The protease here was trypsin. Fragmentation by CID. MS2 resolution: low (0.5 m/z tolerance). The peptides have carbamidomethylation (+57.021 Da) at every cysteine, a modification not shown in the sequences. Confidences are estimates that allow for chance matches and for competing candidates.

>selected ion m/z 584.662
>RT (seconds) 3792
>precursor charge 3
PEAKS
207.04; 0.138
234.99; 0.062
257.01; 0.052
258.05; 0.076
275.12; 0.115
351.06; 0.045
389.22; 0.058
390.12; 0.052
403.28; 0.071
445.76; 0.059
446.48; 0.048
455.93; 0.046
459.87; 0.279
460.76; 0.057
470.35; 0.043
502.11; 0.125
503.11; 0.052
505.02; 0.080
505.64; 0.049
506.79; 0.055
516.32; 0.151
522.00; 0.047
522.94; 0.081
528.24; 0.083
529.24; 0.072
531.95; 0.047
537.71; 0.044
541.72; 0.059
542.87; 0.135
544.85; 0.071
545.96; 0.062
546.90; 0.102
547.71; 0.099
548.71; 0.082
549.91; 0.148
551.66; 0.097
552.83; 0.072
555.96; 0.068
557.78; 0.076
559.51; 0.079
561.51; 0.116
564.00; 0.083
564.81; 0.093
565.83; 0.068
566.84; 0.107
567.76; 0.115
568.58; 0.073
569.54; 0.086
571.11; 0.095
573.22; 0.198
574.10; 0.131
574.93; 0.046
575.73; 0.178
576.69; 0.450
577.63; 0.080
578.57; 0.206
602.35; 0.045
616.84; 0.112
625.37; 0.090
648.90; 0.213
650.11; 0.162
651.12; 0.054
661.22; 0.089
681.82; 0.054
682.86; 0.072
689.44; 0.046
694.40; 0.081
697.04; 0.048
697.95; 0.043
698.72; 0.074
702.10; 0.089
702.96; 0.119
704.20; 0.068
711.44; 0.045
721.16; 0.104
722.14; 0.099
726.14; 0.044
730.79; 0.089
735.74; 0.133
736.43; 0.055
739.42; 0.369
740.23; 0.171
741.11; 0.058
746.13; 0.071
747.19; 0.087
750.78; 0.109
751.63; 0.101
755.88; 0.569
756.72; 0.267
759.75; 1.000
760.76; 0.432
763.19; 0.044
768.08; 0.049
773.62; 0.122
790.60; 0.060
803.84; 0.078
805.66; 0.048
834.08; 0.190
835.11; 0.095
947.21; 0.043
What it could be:
  LKDVPDHLLAFLDQK (0.99)
Modified residues: none | Chemical formula: C81H130N20O23 | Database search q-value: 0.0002 | Observed mass: 1750.964 Da
Identified fragments: 755.88 [y13(2+)], 739.42 [b13(2+)], 648.90 [y11(2+)], 578.57 [parent-H2O(3+)], 516.32 [b9(2+)], 542.87 [y9(2+) or b10-H2O(2+)], 275.12 [y2], 721.16 [y6], 551.66 [b10(2+)], 625.37 [b11(2+)]